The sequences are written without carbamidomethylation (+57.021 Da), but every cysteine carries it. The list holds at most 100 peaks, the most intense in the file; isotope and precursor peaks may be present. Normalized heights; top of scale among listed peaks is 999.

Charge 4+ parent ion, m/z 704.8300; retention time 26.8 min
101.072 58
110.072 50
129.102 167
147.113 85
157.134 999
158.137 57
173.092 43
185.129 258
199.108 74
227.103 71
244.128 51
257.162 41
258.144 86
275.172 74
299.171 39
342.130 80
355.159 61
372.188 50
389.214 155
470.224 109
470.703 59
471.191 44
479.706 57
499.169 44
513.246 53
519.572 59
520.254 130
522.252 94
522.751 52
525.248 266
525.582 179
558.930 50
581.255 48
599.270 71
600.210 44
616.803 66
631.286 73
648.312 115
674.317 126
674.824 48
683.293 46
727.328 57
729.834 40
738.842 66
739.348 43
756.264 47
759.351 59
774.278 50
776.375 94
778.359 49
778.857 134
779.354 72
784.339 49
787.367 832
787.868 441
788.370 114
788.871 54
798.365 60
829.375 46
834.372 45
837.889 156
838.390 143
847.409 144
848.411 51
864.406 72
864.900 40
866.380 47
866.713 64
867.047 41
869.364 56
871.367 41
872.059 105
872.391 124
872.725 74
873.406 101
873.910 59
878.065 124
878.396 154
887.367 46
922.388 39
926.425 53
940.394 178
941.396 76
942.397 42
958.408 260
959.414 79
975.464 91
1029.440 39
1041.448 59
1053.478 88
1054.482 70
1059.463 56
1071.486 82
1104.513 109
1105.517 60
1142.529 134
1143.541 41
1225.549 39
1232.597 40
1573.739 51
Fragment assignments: 101.072 -> Imm-Q; 110.072 -> Imm-H; 129.102 -> y1-H2O; 147.113 -> y1; 157.134 -> a2; 158.137 -> a2 13C; 173.092 -> AT internal; 185.129 -> b2; 199.108 -> TP internal; 227.103 -> PE internal; 244.128 -> DK internal; 257.162 -> y2-H2O; 258.144 -> y2-NH3; 275.172 -> y2; 299.171 -> b3; 342.130 -> PED internal; 372.188 -> y3-NH3; 389.214 -> y3; 470.224 -> PEDK internal; 470.703 -> b9-H2O++; 471.191 -> b9-NH3++; 479.706 -> b9++; 499.169 -> NSCH internal; 520.254 -> y4; 525.248 -> y13+++; 525.582 -> y13+++ 13C; 558.930 -> y14+++; 599.270 -> PEDKE internal; 616.803 -> y10++; 631.286 -> y5-NH3; 648.312 -> y5; 674.317 -> y11++; 674.824 -> y11++ 13C; 683.293 -> b6; 727.328 -> PEDKEQ internal; 729.834 -> y12-H2O++; 738.842 -> y12++; 739.348 -> y12++ 13C; 759.351 -> y6-NH3; 776.375 -> y6; 778.359 -> y13-H2O++; 778.857 -> y13-NH3++; 779.354 -> y13-NH3++ 13C; 784.339 -> b7; 787.367 -> y13++; 787.868 -> y13++ 13C; 788.370 -> y13++ 13C2; 788.871 -> y13++ 13C3; 829.375 -> y14-NH3++; 837.889 -> y14++; 838.390 -> y14++ 13C; 847.409 -> y7; 848.411 -> y7 13C; 864.406 -> y15-H2O++; 864.900 -> y15-H2O++ 13C; 871.367 -> b8; 873.406 -> y15++; 873.910 -> y15++ 13C; 878.065 -> y23+++; 878.396 -> y23+++ 13C; 940.394 -> b9-H2O; 941.396 -> b9-H2O 13C; 942.397 -> b9-H2O 13C2; 958.408 -> b9; 959.414 -> b9 13C; 975.464 -> y8; 1053.478 -> b10-H2O; 1054.482 -> b10-H2O 13C; 1071.486 -> b10; 1104.513 -> y9; 1105.517 -> y9 13C; 1142.529 -> b11; 1143.541 -> b11 13C; 1225.549 -> b12-H2O; 1232.597 -> y10; 1573.739 -> y13
Plausible peptides: {"AINSCHTSSLATPEDKEQAQQMNQK": "99%"}
Modified residues: only the fixed ones | Formula: C113H186N36O44S2 | Mass error: +1.6 ppm | Share of listed intensity explained: 86% | Protein match: Prolactin (PRL, P01236) | Taxon: Homo sapiens

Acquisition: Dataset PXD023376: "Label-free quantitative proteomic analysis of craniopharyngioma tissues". Organism(s): Homo sapiens. Experimental condition: material: tumor tissue; clinical group: adamantinomatous craniopharyngioma. For digestion, trypsin was used. Instrument: Q Exactive Plus (fragmentation by HCD).